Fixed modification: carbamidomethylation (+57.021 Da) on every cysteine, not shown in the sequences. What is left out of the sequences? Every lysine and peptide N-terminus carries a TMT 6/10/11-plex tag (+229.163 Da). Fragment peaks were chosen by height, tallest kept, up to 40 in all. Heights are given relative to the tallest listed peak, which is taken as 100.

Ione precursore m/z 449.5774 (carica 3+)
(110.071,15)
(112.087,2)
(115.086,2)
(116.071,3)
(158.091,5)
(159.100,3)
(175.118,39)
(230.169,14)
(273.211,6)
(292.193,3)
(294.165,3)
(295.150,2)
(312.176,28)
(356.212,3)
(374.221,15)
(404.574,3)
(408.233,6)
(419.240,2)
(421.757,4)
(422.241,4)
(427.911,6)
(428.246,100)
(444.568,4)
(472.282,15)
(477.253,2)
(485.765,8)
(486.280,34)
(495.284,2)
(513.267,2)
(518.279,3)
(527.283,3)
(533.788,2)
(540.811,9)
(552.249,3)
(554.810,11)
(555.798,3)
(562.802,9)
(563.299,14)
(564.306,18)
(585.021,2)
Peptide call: M[Oxidation]DKGEHR, probability 98%
Molecular formula: C50[13C]8H97N15[15N]2O17S; Explained intensity: 54%; Bond coverage: 3 of 6; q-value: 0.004; Source protein: RNA-binding protein EWS (Ewsr1, Q61545); Neutral mass: 1345.710 Da; Order taken from the database: D2-E5
Fragment assignments: immonium H = 110.071 | immonium R-17 = 112.087 | y1-17 = 158.091 | y1 = 175.118 | whole tag = 230.169 | y2-18 = 294.165 | y2-17 = 295.150 | y2 = 312.176 | precursor-64^3 = 428.246 | y6-17^2 = 477.253 | y6^2 = 485.765 | b5^2 = 518.279

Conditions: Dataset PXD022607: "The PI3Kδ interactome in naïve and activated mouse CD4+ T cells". Species: Mus musculus. Recorded for this sample: material: CD4+ T cell blasts; extract: streptavidin affinity purification; mixed: p110δ-AviTag vs control pull-down, unstimulated vs TCR-stimulated. The sample was digested using trypsin. Fragment spectra were generated by HCD and measured on Q Exactive Plus.